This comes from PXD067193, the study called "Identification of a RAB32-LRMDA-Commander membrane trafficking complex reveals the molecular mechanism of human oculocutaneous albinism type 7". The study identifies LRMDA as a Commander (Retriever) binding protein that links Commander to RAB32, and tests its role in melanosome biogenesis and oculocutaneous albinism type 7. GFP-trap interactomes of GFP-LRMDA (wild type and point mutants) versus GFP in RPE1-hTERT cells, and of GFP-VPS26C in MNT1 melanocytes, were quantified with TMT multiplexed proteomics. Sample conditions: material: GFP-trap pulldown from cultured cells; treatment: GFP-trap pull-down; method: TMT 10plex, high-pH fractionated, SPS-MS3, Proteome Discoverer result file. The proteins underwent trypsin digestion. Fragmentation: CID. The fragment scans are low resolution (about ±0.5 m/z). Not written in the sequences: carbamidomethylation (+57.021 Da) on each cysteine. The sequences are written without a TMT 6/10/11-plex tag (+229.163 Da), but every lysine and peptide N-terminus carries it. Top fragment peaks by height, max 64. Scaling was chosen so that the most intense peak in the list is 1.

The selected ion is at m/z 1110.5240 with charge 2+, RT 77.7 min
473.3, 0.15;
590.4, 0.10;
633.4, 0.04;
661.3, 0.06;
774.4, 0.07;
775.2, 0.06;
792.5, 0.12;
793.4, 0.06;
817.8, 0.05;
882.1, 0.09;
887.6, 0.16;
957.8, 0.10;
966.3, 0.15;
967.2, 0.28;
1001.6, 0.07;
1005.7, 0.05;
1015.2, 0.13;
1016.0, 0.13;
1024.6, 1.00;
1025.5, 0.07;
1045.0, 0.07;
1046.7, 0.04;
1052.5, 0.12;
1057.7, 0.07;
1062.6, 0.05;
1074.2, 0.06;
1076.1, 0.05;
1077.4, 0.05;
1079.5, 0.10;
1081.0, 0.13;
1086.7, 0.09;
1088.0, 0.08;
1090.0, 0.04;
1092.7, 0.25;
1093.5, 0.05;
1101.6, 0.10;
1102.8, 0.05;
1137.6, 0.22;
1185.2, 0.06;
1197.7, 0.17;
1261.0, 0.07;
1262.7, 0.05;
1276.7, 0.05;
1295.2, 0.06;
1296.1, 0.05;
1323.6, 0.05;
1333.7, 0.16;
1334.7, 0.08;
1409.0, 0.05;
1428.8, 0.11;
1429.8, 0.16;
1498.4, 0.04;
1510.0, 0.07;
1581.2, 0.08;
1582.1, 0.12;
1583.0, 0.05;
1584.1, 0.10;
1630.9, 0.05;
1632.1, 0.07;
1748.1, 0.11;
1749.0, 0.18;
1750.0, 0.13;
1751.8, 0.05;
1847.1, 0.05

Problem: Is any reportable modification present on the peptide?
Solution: None.

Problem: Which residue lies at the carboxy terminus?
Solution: R, that is, arginine.

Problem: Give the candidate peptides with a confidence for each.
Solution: GADGMILGGPQSDSDTDAQR
Est. probability: 99%

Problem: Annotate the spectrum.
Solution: [(473.3, "b(3)"), (590.4, "y(5)"), (633.4, "a(5)"), (661.3, "b(5)"), (792.5, "y(7)"), (793.4, "y(7) iso1"), (887.6, "b(7)"), (1001.6, "b(9)"), (1101.6, "prec-H2O++"), (1276.7, "y(12)"), (1333.7, "y(13)"), (1334.7, "y(13) iso1"), (1428.8, "b(13)"), (1429.8, "y(14)-NH3"), (1630.9, "b(15)"), (1847.1, "b(17)")]

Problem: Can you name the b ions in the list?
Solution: b3, b5, b7, b9, b13, b15 and b17.

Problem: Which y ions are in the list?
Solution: y5, y7, y12 and y13.

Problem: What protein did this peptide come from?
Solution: ATPase family gene 2 protein homolog A (AFG2A, Q8NB90), residues 197 to 216.